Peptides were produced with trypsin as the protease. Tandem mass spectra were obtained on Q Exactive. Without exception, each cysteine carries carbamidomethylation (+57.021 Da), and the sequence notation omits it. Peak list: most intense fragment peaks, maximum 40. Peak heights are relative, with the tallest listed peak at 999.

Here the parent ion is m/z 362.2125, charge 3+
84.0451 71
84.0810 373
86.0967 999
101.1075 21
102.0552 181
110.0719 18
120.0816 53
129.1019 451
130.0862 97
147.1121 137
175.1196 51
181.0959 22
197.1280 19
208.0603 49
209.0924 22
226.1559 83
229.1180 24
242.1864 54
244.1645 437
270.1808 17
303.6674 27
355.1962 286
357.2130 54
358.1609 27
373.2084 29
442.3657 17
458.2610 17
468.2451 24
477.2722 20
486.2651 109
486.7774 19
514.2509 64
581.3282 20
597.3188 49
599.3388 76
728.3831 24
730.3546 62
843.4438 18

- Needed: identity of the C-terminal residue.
  Lysine, K.

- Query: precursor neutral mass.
  1083.616 Da, calculated as (m/z − 1.00728) × 3.

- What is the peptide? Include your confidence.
  IKLDEIEPK 0.99

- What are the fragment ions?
  immonium E-H2O (84.0451), immonium K-NH3 (84.0810), immonium L/I (86.0967), immonium K (101.1075), immonium E (102.0552), y1-H2O (129.1019), y1-NH3 (130.0862), y1 (147.1121), y2-H2O (226.1559), int. LD (229.1180), b2 (242.1864), y2 (244.1645), y3-H2O (355.1962), int. KLD (357.2130), int. LDE (358.1609), y3 (373.2084), y8-H2O 2+ (477.2722), y8 2+ (486.2651), b5-H2O (581.3282), y5-H2O (597.3188), b5 (599.3388), y6 (730.3546), y7 (843.4438)

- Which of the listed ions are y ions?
  y1, y2, y3, y6, y7 and y8.